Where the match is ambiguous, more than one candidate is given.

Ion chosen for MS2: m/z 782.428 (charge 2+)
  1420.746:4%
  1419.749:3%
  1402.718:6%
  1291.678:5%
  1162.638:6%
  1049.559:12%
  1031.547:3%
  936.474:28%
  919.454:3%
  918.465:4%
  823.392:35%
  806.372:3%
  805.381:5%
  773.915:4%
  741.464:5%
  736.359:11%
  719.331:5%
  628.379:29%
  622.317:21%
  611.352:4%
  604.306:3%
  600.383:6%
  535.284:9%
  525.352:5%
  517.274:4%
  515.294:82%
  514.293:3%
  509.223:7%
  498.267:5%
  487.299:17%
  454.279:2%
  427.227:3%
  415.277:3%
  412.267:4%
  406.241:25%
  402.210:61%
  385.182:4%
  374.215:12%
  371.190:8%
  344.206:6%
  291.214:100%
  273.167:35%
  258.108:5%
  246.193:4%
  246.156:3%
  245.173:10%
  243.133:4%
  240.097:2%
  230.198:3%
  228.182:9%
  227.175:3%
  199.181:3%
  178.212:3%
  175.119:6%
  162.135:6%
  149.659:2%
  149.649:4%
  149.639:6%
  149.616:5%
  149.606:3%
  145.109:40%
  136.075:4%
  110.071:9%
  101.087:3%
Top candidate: [iTRAQ4plex]-QELILSNSEDK[iTRAQ4plex] - 99%
Modified residues: an iTRAQ 4-plex tag on the N-terminus and an iTRAQ 4-plex tag on K11; Intensity explained: 82%; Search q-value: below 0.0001; Residues whose order the peaks leave open: none
Fragment matches:
  1420.746:4% (unknown)
  1419.749:3% (unknown)
  1402.718:6% (unknown)
  1291.678:5% (y10)
  1162.638:6% (y9)
  1049.559:12% (y8)
  1031.547:3% (y8-18)
  936.474:28% (y7)
  919.454:3% (y7-17)
  918.465:4% (y7-18)
  823.392:35% (y6)
  806.372:3% (y6-17)
  805.381:5% (y6-18)
  773.915:4% (precursor-17(2+))
  741.464:5% (b5)
  736.359:11% (y5)
  719.331:5% (y5-17)
  628.379:29% (b4)
  622.317:21% (y4)
  611.352:4% (b4-17)
  604.306:3% (y4-18)
  600.383:6% (a4)
  535.284:9% (y3)
  525.352:5% (unknown)
  517.274:4% (y3-18)
  515.294:82% (b3)
  514.293:3% (unknown)
  509.223:7% (unknown)
  498.267:5% (b3-17)
  487.299:17% (a3)
  454.279:2% (unknown)
  427.227:3% (unknown)
  415.277:3% (unknown)
  412.267:4% (unknown)
  406.241:25% (y2)
  402.210:61% (b2)
  385.182:4% (b2-17)
  374.215:12% (a2)
  371.190:8% (unknown)
  344.206:6% (unknown)
  291.214:100% (y1)
  273.167:35% (b1)
  258.108:5% (unknown)
  246.193:4% (unknown)
  246.156:3% (unknown)
  245.173:10% (a1)
  243.133:4% (int EL)
  240.097:2% (unknown)
  230.198:3% (unknown)
  228.182:9% (unknown)
  227.175:3% (int LI)
  199.181:3% (int LI-28)
  178.212:3% (unknown)
  175.119:6% (unknown)
  162.135:6% (unknown)
  149.659:2% (unknown)
  149.649:4% (unknown)
  149.639:6% (unknown)
  149.616:5% (unknown)
  149.606:3% (unknown)
  145.109:40% (intact tag)
  136.075:4% (unknown)
  110.071:9% (unknown)
  101.087:3% (unknown)

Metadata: Species of origin: Mus musculus. Recorded for this sample: material: sperm; itraq mix: Cmtm4 knockout and wild type. Proteolysis was carried out with trypsin. Spectrometer: Q Exactive.